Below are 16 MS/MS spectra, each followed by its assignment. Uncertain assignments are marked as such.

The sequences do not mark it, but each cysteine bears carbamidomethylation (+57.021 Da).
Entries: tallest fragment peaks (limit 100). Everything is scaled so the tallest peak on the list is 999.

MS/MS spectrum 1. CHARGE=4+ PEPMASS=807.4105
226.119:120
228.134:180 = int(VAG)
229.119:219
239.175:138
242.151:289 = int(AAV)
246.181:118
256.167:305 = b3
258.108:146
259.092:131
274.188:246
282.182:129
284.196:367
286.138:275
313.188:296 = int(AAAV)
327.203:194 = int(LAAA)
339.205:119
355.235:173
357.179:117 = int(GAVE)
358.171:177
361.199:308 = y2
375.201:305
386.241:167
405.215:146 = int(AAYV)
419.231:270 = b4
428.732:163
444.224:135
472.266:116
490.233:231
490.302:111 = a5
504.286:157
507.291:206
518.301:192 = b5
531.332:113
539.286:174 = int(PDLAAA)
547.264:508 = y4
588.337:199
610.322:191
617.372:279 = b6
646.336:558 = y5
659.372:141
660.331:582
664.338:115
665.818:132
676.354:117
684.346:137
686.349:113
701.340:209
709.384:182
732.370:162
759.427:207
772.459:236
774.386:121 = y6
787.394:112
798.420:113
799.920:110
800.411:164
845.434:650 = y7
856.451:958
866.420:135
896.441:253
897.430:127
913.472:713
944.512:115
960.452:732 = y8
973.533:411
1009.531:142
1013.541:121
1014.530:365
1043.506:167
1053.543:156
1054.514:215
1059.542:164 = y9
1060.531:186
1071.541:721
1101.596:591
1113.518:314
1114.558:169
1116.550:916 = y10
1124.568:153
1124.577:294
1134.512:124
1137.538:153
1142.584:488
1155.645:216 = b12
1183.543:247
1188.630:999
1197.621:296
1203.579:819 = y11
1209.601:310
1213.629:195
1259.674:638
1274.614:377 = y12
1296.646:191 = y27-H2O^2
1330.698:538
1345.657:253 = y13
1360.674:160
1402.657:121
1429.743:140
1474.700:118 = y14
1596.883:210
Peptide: LAAYVVPDLAAAAVAGAVEEAASGVDAQVGEWR
Posterior probability: 90%
Lower-ranked matches: none found

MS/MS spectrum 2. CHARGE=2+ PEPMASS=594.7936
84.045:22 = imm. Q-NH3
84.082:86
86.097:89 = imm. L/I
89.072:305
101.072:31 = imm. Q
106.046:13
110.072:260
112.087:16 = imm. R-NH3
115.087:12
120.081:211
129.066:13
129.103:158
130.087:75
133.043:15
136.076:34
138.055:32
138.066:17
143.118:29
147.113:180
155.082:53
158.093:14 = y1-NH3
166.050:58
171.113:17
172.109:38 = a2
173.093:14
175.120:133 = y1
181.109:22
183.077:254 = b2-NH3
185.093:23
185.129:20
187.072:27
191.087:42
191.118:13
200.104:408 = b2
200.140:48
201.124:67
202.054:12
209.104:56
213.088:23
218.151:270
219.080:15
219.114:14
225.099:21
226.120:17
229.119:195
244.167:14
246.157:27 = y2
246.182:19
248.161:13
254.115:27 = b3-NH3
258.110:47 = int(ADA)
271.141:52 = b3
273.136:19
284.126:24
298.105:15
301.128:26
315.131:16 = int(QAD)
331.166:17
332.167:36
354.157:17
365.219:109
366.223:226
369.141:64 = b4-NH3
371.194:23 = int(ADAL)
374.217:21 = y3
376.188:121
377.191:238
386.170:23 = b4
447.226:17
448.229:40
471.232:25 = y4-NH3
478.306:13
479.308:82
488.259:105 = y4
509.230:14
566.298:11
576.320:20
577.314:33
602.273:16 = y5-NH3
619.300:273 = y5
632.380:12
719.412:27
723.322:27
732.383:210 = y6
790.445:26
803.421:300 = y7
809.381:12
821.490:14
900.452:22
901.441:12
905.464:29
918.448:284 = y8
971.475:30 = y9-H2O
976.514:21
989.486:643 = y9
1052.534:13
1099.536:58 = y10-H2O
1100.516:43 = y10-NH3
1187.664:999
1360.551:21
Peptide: AQADALMNQAR
Posterior probability: 99%
Lower-ranked matches: none found

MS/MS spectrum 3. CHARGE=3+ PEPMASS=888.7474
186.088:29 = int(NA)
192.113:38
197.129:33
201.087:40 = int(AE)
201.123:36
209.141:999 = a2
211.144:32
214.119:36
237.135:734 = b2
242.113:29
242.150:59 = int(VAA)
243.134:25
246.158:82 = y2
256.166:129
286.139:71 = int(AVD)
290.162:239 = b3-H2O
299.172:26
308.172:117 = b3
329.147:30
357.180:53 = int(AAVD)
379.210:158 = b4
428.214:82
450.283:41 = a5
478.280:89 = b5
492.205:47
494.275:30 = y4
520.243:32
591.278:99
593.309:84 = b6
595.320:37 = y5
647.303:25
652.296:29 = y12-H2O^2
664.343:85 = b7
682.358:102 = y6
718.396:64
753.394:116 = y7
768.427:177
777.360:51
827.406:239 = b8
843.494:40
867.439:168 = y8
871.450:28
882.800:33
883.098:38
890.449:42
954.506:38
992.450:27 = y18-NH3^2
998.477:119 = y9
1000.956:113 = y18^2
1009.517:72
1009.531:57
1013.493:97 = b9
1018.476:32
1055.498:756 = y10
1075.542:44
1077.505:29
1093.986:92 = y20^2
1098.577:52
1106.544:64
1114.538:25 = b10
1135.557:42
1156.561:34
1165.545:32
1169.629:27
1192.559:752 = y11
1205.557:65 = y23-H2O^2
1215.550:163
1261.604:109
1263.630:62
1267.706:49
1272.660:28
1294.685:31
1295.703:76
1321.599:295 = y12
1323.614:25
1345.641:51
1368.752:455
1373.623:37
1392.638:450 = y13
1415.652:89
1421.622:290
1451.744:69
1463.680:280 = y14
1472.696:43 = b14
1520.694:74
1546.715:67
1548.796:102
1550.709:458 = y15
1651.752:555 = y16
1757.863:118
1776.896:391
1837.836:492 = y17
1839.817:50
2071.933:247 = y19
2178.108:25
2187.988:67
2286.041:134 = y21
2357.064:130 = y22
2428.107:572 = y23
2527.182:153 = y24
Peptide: HVAAVDAYWTSAAEHGMNASTFTAR
Posterior probability: 99%
Lower-ranked matches: none found

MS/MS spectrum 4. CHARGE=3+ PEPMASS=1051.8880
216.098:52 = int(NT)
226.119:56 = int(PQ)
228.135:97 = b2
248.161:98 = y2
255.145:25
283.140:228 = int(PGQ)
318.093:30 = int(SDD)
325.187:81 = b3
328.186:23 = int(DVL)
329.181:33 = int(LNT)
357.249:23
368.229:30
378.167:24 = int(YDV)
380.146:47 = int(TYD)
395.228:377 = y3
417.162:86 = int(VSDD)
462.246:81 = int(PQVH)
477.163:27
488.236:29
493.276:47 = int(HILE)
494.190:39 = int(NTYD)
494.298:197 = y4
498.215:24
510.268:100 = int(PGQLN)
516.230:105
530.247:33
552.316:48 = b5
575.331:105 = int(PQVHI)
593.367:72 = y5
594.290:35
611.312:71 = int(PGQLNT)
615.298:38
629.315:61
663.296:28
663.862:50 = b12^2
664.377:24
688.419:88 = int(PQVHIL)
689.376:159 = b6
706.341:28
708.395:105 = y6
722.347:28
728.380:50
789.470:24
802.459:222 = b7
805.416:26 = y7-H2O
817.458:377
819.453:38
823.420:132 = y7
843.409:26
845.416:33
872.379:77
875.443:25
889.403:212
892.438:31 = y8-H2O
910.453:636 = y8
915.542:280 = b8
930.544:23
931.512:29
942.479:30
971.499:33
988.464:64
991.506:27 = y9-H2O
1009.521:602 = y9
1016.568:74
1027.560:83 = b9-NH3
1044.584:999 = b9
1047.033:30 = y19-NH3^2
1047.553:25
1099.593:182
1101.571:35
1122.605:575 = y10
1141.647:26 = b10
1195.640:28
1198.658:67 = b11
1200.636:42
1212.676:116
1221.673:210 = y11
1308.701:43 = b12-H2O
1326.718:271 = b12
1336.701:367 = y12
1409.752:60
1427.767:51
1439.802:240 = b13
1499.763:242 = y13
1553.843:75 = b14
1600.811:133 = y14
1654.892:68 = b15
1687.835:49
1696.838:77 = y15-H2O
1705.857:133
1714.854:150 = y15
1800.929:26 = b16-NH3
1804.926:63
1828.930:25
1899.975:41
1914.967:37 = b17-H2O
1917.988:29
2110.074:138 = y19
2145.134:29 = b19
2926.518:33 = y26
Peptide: NLPQVHILEPGQLNTYDVLVSDDVVFTK
Posterior probability: 99%
Lower-ranked matches: none found

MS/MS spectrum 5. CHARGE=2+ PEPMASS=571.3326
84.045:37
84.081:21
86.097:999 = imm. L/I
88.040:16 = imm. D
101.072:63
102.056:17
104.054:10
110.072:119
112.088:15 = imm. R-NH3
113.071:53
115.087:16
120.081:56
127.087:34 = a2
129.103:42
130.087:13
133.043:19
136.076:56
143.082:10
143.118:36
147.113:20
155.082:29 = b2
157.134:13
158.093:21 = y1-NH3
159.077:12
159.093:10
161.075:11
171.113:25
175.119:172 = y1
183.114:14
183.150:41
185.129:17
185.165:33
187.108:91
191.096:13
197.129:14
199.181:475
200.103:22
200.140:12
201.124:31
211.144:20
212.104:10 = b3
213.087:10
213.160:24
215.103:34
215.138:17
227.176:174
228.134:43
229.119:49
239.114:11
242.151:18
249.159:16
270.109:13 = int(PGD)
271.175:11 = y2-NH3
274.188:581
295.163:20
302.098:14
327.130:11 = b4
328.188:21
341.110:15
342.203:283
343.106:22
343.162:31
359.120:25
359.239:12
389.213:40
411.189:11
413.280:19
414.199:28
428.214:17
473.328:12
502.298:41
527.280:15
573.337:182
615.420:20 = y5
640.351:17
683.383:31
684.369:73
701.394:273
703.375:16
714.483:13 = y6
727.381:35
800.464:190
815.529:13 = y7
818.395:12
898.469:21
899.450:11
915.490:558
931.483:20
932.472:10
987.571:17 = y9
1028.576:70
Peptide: GPGDTVLLTLR
Posterior probability: 95%
Lower-ranked matches: none found

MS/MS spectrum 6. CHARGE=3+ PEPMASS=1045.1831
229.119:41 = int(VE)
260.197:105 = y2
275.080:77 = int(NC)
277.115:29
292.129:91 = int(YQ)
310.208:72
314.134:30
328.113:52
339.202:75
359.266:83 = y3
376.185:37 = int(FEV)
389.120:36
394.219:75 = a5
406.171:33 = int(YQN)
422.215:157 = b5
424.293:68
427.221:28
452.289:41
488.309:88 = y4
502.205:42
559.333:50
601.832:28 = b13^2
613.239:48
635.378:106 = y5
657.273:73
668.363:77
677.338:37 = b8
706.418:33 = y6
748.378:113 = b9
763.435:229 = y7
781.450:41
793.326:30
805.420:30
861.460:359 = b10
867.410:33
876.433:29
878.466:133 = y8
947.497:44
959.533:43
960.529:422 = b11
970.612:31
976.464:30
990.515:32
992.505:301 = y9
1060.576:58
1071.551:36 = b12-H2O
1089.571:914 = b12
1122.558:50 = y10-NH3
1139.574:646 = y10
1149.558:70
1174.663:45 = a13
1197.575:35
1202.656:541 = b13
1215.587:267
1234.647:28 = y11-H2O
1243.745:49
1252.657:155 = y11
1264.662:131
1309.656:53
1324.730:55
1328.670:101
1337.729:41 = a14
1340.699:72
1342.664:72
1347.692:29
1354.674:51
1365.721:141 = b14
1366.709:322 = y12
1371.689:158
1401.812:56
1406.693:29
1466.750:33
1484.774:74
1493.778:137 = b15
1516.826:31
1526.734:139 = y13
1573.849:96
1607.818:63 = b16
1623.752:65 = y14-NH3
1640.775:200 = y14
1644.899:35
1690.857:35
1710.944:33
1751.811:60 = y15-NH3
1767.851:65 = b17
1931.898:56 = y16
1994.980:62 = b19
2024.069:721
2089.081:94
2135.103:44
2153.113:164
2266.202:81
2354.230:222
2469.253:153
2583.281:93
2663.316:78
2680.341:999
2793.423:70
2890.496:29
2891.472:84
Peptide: AAAAHPGTALVEIYQNCNIFNDGAFEVLK
Posterior probability: 99%
Lower-ranked matches: none found

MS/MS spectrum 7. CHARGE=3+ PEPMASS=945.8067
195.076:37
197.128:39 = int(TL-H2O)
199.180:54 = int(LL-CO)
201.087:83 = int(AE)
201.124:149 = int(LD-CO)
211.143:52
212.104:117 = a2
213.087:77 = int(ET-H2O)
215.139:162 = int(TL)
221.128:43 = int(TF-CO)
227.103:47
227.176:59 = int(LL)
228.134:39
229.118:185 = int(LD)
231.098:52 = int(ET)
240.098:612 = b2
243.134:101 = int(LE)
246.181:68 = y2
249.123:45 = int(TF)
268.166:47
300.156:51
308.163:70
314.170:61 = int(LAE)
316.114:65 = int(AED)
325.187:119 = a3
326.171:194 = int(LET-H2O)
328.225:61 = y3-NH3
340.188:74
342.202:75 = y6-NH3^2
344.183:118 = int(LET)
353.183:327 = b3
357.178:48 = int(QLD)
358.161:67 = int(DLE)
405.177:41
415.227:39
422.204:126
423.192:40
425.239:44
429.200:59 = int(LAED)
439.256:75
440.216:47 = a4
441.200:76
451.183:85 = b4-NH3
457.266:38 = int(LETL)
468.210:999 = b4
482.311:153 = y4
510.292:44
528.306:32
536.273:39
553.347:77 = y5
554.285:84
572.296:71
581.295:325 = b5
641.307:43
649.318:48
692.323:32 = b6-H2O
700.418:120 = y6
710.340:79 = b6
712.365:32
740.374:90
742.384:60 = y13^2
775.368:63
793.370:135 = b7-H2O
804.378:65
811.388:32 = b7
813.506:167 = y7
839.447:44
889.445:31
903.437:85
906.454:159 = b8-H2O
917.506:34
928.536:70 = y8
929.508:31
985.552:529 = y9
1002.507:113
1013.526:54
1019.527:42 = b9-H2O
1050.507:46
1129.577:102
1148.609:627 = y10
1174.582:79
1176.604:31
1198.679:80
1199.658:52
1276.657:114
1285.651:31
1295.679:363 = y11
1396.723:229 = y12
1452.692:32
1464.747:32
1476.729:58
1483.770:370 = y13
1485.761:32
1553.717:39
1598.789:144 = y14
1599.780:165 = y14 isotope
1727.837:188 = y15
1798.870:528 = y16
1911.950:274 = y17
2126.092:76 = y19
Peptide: [-17.0265]-QQLDLETLLAEDSTFYGDLFAHVVK
Posterior probability: 99%
Lower-ranked matches: none found

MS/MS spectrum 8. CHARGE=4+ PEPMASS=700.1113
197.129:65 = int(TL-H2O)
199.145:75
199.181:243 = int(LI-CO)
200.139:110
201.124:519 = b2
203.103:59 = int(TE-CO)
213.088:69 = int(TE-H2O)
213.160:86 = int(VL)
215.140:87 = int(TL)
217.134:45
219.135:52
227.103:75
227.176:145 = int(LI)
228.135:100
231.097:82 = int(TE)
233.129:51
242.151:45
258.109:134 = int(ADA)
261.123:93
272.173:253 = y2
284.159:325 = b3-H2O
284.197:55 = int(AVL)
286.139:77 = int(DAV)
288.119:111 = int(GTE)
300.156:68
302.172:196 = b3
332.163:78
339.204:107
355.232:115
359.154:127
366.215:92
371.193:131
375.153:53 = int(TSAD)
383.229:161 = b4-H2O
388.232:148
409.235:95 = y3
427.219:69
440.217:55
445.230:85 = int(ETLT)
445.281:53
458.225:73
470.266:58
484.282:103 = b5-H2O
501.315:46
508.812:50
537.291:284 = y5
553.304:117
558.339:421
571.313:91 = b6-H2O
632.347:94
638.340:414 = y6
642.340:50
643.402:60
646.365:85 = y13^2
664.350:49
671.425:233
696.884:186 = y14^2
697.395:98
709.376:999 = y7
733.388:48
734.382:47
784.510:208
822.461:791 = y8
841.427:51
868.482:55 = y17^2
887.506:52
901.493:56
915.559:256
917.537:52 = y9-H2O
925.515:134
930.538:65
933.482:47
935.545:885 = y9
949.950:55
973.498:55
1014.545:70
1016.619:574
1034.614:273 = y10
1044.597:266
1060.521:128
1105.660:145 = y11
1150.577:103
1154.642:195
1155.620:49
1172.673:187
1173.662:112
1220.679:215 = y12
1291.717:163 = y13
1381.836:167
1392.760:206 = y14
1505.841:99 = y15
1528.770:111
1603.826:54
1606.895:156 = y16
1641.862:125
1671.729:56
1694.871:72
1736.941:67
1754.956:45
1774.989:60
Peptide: TVTVTSADGTEETLTADAVLIATGAHPR
Posterior probability: 99%
Lower-ranked matches: none found

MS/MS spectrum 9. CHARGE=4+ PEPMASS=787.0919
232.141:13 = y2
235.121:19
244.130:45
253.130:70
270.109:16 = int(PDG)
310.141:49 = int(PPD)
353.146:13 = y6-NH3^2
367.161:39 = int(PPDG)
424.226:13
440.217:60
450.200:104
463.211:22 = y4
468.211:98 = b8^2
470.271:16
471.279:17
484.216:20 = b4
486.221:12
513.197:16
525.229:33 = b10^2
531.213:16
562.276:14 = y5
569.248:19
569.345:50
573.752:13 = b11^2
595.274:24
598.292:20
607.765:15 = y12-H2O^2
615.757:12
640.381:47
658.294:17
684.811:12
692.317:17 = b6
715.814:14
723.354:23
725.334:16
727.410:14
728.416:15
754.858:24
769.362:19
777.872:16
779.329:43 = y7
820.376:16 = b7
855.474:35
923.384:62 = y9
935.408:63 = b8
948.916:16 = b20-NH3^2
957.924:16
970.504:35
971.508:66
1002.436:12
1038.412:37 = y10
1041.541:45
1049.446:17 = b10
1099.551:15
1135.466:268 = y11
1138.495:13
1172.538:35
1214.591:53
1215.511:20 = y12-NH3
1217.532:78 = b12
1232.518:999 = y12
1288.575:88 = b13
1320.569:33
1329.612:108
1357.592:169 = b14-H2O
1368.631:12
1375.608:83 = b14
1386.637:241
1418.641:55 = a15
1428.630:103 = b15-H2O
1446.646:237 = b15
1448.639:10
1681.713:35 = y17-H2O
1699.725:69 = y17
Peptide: DRPDAHQDGGPAASAPPDGTPPDGSGCVACGR
Posterior probability: 99%
Lower-ranked matches: none found

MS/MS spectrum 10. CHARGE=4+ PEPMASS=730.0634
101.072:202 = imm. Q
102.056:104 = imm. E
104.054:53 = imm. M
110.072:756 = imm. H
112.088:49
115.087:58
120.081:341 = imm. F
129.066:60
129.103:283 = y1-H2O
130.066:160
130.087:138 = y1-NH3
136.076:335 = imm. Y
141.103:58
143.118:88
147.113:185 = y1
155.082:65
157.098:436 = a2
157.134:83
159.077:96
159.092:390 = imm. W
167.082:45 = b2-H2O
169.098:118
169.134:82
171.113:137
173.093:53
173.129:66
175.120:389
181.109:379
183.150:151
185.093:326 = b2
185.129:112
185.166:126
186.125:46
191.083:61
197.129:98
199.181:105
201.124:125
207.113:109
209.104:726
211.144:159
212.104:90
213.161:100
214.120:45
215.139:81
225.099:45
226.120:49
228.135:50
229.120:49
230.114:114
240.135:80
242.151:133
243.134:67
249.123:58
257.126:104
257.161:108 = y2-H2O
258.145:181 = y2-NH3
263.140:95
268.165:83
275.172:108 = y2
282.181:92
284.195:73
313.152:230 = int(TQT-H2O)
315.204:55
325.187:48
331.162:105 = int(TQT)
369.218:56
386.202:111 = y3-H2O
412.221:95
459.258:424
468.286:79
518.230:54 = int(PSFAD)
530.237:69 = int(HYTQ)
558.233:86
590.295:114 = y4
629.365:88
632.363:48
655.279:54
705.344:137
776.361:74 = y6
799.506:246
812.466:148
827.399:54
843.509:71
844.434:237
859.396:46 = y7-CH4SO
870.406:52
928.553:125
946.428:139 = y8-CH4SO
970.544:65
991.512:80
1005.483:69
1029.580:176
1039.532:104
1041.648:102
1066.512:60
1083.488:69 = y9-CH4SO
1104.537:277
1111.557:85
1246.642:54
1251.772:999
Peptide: SPSFADHYTQTAMFWHSM[+15.9949]ADWEQK
Posterior probability: 40%
Lower-ranked matches: SPSFADHYTQTAM[+15.9949]FWHSMADWEQK 20%
Localization is not certain.

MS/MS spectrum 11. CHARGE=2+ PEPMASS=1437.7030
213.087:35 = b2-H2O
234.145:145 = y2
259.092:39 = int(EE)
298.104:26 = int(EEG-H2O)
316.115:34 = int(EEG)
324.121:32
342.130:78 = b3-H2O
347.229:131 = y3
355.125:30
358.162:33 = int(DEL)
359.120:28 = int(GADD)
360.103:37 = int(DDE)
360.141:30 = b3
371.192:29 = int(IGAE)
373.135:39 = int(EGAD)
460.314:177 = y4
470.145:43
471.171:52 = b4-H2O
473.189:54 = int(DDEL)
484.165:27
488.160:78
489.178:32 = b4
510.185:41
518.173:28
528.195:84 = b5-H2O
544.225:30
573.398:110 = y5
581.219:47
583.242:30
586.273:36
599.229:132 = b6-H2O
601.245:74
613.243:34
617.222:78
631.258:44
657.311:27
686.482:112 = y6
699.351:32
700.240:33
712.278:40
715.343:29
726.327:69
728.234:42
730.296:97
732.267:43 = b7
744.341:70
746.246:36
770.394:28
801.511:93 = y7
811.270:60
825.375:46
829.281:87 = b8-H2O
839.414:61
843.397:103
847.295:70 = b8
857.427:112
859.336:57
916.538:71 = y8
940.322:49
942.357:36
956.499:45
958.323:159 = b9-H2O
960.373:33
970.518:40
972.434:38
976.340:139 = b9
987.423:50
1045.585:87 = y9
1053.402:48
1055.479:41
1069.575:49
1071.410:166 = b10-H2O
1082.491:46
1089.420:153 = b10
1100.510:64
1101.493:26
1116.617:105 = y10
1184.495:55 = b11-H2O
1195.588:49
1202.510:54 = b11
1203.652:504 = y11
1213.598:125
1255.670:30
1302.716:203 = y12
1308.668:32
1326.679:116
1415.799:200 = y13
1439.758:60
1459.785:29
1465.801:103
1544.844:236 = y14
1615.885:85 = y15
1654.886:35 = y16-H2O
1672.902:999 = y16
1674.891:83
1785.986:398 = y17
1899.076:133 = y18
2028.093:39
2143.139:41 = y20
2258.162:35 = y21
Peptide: ETEEGADDELIGAELVSAEDDLLLISK
Posterior probability: 99%
Lower-ranked matches: none found

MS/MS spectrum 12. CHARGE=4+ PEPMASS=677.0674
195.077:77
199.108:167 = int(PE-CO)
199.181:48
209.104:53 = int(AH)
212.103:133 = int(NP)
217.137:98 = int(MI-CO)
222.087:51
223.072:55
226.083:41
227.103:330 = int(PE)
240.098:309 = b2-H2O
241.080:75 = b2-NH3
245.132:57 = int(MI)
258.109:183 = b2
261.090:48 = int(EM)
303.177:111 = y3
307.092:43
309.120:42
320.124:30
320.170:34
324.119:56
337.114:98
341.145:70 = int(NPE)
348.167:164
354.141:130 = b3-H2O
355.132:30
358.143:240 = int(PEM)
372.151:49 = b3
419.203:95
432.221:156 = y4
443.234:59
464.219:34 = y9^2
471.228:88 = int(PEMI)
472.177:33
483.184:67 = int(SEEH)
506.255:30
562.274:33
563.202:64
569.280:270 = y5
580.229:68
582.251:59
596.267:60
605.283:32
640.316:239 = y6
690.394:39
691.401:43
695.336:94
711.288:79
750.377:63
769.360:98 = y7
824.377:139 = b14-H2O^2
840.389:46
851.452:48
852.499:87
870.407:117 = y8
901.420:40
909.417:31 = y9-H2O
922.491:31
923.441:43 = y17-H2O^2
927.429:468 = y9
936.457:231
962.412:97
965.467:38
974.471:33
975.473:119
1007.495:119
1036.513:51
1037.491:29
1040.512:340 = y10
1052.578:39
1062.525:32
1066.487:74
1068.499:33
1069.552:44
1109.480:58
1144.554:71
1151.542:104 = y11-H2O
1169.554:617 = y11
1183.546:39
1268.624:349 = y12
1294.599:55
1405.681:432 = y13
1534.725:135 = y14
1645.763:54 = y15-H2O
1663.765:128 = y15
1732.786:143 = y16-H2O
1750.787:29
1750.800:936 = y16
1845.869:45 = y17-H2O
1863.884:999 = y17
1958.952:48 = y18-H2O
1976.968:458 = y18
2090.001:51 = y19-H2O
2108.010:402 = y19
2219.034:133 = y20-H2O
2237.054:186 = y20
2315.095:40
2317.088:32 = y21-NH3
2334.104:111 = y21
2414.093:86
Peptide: EQNPEMIISEEHVELGTEAHEAGR
Posterior probability: 99%
Lower-ranked matches: none found

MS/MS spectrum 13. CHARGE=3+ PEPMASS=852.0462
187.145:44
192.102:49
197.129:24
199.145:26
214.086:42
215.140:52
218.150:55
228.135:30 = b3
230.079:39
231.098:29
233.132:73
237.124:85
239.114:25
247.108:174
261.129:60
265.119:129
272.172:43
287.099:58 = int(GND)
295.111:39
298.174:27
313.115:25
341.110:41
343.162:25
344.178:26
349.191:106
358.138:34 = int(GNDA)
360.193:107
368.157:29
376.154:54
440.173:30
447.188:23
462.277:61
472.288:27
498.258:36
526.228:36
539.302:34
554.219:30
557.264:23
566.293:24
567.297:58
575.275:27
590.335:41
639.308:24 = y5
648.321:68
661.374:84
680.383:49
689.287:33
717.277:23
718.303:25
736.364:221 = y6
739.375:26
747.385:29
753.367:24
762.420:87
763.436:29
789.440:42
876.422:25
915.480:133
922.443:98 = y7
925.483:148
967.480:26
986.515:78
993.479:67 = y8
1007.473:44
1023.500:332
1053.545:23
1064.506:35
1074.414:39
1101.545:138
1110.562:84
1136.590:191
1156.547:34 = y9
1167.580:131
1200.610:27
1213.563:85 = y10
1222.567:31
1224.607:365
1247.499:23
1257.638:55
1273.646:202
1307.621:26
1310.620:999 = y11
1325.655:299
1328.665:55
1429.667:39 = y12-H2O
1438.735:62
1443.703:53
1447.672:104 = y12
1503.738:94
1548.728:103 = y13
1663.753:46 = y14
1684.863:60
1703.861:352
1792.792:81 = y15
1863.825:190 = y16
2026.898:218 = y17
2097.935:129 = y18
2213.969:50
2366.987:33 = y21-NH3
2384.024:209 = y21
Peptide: AVGNDAYAEDTHPGYAWPTYAER
Posterior probability: 99%
Lower-ranked matches: none found

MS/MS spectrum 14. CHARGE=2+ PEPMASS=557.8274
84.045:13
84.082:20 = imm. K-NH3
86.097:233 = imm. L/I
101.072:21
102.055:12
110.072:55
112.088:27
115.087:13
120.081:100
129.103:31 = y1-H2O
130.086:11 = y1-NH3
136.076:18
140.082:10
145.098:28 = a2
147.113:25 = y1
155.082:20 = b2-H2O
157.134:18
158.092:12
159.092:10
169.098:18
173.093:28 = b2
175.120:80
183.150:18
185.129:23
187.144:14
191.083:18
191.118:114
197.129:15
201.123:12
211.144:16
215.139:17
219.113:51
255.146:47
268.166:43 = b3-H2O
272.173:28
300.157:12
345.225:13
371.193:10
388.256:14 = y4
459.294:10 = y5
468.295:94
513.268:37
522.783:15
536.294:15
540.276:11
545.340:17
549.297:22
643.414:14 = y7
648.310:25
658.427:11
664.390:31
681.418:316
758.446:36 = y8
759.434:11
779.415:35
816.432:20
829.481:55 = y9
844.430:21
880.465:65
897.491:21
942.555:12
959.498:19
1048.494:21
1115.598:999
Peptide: ATLADALAAAVK
Posterior probability: 99%
Lower-ranked matches: none found

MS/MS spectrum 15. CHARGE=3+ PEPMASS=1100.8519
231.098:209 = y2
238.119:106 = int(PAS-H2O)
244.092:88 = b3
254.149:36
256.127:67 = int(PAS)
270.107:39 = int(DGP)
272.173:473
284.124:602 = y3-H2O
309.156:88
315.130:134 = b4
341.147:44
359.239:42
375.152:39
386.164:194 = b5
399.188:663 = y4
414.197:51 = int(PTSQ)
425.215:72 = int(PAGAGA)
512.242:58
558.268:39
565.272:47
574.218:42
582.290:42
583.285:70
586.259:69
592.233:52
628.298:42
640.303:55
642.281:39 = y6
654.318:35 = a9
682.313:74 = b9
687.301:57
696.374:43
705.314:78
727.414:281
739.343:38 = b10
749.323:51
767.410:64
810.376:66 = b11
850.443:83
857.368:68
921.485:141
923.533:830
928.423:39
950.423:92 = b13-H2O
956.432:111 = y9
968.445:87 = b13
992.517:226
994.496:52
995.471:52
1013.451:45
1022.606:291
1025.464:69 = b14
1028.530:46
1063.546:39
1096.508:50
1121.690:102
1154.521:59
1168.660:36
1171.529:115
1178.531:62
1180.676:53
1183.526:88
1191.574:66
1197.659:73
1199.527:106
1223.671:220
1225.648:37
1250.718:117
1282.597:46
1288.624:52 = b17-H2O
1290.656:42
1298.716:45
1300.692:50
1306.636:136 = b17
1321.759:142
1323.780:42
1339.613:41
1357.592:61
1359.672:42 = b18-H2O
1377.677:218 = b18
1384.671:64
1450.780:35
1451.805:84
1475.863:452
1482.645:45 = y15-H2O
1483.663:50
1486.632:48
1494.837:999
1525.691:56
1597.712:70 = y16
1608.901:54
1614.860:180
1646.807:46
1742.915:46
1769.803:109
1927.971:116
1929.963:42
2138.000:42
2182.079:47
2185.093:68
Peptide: DGAAAPAGAGASAGPLAAPASAPSSDGPTSQVGWPADP
Posterior probability: 90%
Lower-ranked matches: none found

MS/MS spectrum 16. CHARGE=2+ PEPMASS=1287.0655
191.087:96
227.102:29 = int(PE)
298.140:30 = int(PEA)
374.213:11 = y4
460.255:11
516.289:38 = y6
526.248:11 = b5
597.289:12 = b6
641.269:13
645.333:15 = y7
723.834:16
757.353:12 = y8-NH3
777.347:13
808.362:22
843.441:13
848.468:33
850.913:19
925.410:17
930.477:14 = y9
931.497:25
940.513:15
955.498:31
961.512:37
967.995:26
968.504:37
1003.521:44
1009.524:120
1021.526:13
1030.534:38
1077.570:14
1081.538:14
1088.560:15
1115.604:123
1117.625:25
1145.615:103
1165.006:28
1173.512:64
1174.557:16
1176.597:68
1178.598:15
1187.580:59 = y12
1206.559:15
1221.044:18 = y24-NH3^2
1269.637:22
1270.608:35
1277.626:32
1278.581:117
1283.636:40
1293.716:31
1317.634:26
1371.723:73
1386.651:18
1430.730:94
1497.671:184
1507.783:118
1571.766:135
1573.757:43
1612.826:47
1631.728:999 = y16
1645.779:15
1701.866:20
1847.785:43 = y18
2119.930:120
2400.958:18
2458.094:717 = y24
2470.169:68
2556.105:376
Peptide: DLPEAAETDGEEEAGEREEAAGAAR
Posterior probability: 90%
Lower-ranked matches: none found

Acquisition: The sample was taken from Streptomyces rimosus subsp. rimosus. Proteins were digested with trypsin. The instrument was Q Exactive HF. Fragment m/z values are singly charged equivalents where a charge could be assigned, and as recorded otherwise.